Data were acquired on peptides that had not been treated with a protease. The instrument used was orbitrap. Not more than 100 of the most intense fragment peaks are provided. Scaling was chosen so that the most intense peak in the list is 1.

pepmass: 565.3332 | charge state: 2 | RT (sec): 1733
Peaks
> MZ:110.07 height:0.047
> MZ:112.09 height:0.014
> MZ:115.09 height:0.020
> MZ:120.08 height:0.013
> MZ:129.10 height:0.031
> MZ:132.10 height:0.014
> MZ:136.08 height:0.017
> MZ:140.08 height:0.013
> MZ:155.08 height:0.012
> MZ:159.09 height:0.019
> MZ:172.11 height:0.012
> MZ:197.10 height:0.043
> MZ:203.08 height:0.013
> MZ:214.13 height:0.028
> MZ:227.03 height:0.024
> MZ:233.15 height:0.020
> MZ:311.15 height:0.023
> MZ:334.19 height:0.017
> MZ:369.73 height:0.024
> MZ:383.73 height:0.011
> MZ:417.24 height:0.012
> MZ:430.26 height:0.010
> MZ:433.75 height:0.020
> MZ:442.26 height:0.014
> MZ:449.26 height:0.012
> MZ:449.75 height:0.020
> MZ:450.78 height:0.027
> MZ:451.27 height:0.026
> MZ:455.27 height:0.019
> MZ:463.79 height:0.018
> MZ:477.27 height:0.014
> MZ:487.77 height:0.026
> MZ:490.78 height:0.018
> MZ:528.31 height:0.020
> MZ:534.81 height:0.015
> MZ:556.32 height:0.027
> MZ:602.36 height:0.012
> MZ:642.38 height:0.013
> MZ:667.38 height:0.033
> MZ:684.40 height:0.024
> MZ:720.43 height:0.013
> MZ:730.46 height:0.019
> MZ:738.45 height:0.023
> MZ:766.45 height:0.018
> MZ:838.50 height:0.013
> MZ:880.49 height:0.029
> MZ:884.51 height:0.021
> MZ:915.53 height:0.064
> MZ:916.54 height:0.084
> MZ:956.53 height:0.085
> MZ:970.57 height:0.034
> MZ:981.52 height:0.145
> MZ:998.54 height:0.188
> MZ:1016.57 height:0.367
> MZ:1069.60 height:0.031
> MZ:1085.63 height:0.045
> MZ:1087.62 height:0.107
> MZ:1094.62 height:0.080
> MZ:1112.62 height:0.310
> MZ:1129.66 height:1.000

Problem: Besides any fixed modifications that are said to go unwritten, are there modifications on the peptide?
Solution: No modification to report.

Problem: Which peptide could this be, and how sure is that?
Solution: GRWKRVNTL (almost certain, 99%)

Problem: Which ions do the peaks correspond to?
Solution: precursor 1129.66, y7 916.54, b2-17 197.10, b5-17 667.38, b7-17 880.49, b2 214.13, precursor-18^2 556.32, b5 684.40, b4 528.31, y2 233.15, Imm-W 159.09, y6 730.46, b6-17 766.45, b8-18^2 490.78, b5-17^2 334.19, y1 132.10, Imm-R-17 112.09, b7^2 449.26, y5 602.36, b6-17^2 383.73

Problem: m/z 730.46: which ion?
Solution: The annotation at m/z 730.46 is y6, which stands for the last 6 residues (KRVNTL), charge 1+.

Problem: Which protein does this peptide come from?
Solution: Plexin-B2 (PLXNB2, O15031), residues 1537 to 1545.

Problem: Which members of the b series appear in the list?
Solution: b2, b4, b5 and b7.

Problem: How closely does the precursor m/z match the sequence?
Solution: Calculated m/z: 565.3331; error: +0.2 ppm.